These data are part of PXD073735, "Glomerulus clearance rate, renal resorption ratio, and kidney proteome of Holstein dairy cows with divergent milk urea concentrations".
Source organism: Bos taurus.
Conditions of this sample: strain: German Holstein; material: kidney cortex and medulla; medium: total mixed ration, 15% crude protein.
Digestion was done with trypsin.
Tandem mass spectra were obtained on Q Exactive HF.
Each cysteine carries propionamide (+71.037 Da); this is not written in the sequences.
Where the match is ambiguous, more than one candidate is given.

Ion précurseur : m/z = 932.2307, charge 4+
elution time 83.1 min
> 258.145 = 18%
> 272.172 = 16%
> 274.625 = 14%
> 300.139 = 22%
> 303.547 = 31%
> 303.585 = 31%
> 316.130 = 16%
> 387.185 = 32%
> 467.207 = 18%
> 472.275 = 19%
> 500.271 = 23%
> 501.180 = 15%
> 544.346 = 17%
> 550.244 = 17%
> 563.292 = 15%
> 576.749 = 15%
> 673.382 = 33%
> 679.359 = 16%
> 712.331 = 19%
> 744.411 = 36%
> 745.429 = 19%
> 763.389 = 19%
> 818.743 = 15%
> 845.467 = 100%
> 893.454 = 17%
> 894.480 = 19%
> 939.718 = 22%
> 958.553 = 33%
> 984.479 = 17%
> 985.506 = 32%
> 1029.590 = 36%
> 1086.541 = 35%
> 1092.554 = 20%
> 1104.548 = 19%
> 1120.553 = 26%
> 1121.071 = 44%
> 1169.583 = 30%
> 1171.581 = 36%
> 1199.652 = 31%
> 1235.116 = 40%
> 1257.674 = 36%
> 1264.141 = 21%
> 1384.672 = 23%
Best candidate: LGSELKLEDTLWTGLTDTHVQMPMAITAENLAVK
Confidence: high
Other possibilities: none in contention
Chemical formula: C164H269N41O53S2
Calculated monoisotopic mass: 3724.9056 Da
Precursor mass error: -3.2 ppm
Bond coverage: 15 of 33
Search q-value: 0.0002
Source protein: 3-ketoacyl-CoA thiolase, mitochondrial (ACAA2, Q3T0R7)
Location: 138-171
Protein's organism: Bos taurus
Neutral mass: 3724.894 Da
Stretches of unproven order: L1-S3, K6-D9, W12-T13, G14-Q21, P23-M24, N30-K34
Fragment assignments: b3 258.15; b4 387.19; a5 472.28; b5 500.27; y5 544.35; y6 673.38; y7 744.41; b14-H2O²⁺ 763.39; y8 845.47; y9 958.55; b9 985.51; y10 1029.59; b10 1086.54; y21²⁺ 1120.55; b21²⁺ 1169.58; b11 1199.65; b22²⁺ 1235.12; y12 1257.67; y23²⁺ 1264.14; b25²⁺ 1384.67